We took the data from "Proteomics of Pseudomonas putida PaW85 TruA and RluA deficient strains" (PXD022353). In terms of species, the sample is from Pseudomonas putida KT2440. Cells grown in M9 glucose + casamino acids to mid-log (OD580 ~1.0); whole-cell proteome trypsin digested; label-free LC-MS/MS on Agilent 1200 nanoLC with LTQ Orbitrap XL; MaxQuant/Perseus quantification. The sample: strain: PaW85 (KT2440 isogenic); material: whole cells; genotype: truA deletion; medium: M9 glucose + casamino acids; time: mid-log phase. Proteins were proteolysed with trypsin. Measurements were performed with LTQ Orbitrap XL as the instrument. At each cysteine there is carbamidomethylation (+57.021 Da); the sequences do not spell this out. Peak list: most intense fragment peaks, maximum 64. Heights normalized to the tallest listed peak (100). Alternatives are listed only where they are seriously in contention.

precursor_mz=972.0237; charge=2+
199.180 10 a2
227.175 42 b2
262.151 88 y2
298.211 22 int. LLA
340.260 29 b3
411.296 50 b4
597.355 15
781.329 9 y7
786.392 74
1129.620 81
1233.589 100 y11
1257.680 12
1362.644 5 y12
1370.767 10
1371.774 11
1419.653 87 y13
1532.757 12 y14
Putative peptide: LLLAIGEPELIDTSTN(deam)SR, 45% or LLLAIGEPELLDTSTN(deam)SR, 45%
These differ only by I and L, which have the same mass.
Precursor neutral mass: 1942.033 Da